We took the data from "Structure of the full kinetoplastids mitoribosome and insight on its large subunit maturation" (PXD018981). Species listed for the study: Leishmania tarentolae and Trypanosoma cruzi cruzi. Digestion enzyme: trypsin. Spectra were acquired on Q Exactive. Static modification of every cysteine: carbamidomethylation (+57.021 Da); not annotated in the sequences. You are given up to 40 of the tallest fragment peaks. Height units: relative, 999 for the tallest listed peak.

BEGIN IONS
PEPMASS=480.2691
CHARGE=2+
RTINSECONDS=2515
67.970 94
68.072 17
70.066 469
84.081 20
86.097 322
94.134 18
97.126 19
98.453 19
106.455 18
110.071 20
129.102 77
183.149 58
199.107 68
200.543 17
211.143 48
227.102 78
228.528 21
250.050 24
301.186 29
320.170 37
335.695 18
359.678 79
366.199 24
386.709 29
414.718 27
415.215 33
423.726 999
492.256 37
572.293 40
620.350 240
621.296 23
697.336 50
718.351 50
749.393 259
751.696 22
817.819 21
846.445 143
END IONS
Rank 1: LPEYRPGK [95%]
Modified residues: none; Chemical formula: C44H70N12O12; Calculated mass: 958.5236 Da; Precursor mass error: +0.0 ppm; Explained intensity: 82%; Neutral mass: 958.524 Da; Residues whose order the peaks leave open: Y4-R5, P6-K8
Fragment assignments: 423.726 is y7^2 | 70.066 is imm(P) | 86.097 is imm(L/I) | 749.393 is y6 | 620.350 is y5 | 846.445 is y7 | 227.102 is internal PE | 129.102 is y1-H2O | 199.107 is internal PE-CO | 183.149 is a2 | 211.143 is b2 | 320.170 is internal YR | 415.215 is y7-NH3^2 | 301.186 is y3 | 414.718 is y7-H2O^2 | 366.199 is y6-H2O^2 | 84.081 is imm(K-NH3)